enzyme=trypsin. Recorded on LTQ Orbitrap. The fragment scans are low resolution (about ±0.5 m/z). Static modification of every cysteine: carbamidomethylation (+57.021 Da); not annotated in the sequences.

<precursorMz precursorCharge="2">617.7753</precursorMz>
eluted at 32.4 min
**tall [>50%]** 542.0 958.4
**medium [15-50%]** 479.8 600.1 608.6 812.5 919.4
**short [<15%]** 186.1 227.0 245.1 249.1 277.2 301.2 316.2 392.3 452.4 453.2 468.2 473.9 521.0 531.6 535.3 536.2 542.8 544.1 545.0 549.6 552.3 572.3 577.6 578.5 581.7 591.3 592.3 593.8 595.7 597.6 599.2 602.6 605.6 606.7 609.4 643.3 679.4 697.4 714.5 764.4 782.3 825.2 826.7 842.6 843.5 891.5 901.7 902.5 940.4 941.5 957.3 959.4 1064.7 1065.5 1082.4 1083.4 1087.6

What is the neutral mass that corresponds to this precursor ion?
It comes to 1233.536 Da, via (m/z − 1.00728) × 2.

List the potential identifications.
FEDENFHYK[Label:13C(6)]
Confidence: very strong

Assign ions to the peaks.
a2 249.1
b2 277.2
y2 316.2
b3 392.3
y3 453.2
y7^2 479.8
b4 521.0
y8-H2O^2 535.3
b8^2 542.0
y4 600.1
prec-H2O^2 608.6
y5 714.5
y6 843.5
a7 891.5
b7 919.4
y7-H2O 940.4
y7 958.4
y7 M+1 959.4
b8 1082.4
b8 M+1 1083.4
y8 1087.6